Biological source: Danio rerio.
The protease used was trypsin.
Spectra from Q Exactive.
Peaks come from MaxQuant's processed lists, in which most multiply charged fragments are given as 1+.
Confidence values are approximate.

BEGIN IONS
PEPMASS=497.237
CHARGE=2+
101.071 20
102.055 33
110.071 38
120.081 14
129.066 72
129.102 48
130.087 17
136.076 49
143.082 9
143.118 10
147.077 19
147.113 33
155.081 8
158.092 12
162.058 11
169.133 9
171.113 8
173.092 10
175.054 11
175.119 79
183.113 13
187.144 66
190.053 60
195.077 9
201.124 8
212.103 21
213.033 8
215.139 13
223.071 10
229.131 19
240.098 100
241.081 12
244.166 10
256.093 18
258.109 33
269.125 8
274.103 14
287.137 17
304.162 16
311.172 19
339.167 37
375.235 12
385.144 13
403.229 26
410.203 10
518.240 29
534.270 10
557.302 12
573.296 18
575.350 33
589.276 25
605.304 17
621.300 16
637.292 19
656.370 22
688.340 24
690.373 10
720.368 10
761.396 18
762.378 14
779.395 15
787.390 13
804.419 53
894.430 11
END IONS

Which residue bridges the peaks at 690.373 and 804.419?
The match is asparagine (N): gap 114.046, residue mass 114.043.

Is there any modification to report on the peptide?
Yes. To be listed: acetylation on the N-terminus and oxidation on M1.

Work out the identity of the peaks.
y1-NH3 158.09 | a1 162.06 | y1 175.12 | b1 190.05 | b2-CH4SO 240.10 | y3 375.24 | y5 575.35 | y6 690.37 | y7-NH3 787.39 | y7 804.42

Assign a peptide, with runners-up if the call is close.
[+42.0106]-M[+15.9949]NDTVTVR
Match confidence: confident

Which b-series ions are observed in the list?
b1.

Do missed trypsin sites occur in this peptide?
No site was missed.

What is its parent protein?
40S ribosomal protein S24 (rps24, B7ZD34), residues 1 to 8.